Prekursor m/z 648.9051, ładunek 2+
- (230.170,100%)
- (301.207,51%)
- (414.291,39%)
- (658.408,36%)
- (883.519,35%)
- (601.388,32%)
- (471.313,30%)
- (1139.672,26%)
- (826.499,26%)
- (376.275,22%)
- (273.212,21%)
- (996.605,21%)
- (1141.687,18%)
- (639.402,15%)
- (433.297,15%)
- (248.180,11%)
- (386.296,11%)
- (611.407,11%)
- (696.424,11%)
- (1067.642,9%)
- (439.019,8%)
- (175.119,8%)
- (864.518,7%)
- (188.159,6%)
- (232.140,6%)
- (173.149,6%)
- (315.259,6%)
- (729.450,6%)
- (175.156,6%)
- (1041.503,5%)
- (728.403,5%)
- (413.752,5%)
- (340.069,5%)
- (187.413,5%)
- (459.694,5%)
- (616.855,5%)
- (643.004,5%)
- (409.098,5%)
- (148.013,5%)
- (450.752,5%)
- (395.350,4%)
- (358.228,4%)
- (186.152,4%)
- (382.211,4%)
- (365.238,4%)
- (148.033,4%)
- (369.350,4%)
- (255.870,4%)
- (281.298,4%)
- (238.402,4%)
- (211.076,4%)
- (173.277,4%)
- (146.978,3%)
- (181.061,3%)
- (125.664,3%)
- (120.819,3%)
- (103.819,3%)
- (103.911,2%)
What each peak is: 230.170 cleaved tag; 273.212 a1; 301.207 b1; 358.228 b2; 376.275 y1; 413.752 y7 2+; 471.313 b3; 601.388 y4; 696.424 b6; 729.450 y6; 826.499 y7; 996.605 y9
Leading candidate: (+229.16)-AGIPGAPGAK(+229.16)
Estimated confidence: 40%
Not ruled out: (+229.16)-AGLPGAPGAK(+229.16), probability 40%; (+229.16)-AGIPAGPGAK(+229.16), probability 10%

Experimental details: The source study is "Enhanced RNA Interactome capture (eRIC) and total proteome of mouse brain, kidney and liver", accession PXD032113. The sample analysed here came from Mus musculus. Sample details: strain: C57BL/6J; genotype: wild type. Protease for the digest: trypsin. Mass spectrometer: Orbitrap Fusion Lumos.